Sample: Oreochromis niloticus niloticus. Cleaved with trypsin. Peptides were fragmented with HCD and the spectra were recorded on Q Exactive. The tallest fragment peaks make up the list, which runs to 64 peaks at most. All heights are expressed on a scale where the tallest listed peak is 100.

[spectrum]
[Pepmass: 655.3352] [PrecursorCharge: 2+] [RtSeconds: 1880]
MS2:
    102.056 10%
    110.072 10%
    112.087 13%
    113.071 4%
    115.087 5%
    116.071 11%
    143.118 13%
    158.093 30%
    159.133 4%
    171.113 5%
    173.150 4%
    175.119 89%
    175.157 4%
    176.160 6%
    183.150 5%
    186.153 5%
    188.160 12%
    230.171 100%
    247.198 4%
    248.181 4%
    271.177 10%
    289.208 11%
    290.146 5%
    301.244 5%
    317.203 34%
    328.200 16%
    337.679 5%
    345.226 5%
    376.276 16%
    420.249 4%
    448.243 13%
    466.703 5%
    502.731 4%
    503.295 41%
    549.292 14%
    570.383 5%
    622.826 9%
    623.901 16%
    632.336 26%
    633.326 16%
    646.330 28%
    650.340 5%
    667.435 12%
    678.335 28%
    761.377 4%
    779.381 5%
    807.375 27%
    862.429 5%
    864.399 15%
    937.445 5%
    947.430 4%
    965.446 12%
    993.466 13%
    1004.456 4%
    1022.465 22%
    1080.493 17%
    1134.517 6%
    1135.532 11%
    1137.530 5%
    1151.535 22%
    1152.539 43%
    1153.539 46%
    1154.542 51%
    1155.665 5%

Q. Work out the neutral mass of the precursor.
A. It comes to 1308.656 Da, via (m/z − 1.00728) × 2.

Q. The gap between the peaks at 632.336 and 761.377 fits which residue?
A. The gap comes to 129.041. The residue that fits is glutamate (E), residue mass 129.043.

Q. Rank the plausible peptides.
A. (+229.16)-SMTEEGTGLR, probability 0.99

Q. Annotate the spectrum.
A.
102.056 → immonium E
112.087 → immonium R-NH3
143.118 → int. GL-CO
158.093 → y1-NH3
171.113 → int. GL
175.119 → y1
230.171 → intact tag
271.177 → y2-NH3
289.208 → a1
317.203 → b1
328.200 → y3-NH3
345.226 → y3
420.249 → a2
448.243 → b2
503.295 → y5
549.292 → b3
632.336 → y6
646.330 → precursor-H2O^2
650.340 → a4
678.335 → b4
761.377 → y7
779.381 → a5
807.375 → b5
862.429 → y8
864.399 → b6
937.445 → a7
947.430 → b7-H2O
965.446 → b7
993.466 → y9
1004.456 → b8-H2O
1022.465 → b8

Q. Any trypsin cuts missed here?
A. It has none.

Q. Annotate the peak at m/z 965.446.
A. Assignment for m/z 965.446: b7, i.e. the first 7 residues (SMTEEGT), charge 1+.

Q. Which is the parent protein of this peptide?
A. Plectin (pleca, A0A669DQE3), residues 4922 to 4931.

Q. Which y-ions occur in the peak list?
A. y1, y3, y5, y6, y7, y8 and y9.